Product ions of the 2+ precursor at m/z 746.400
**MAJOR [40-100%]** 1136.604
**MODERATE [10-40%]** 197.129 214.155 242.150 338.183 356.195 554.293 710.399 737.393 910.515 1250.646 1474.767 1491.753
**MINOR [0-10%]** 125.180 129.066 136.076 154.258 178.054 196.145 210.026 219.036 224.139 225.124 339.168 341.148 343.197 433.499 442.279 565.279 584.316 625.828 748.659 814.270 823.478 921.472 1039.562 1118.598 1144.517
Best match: QLNPESIRPGGPGGL
Confidence: firm
Modified residues: none
Elemental formula: C64H106N20O21
Theoretical neutral mass: 1490.7841 Da
Bond coverage: 8 of 14
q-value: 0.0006
Source protein: ATP-dependent RNA helicase DHX30 (DHX30, Q7L2E3)
Residues whose order the peaks leave open: Q1-L2, P9-G11, P12-L15
Annotated peaks: 214.16: a2, 224.14: b2-H2O, 225.12: b2-NH3, 242.15: b2, 338.18: b3-H2O, 339.17: b3-NH3, 341.15: int(NPE), 343.20: y4, 356.20: b3, 554.29: y7, 625.83: y13++, 710.40: y8, 737.39: p-H2O++, 823.48: y9, 910.52: y10, 921.47: b8-NH3, 1039.56: y11, 1118.60: y12-H2O, 1136.60: y12, 1250.65: y13

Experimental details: Species: Homo sapiens. For digestion, trypsin was used. Note that the instrument was LTQ Orbitrap Elite. The software merged each recognised isotope cluster into one peak at charge 1.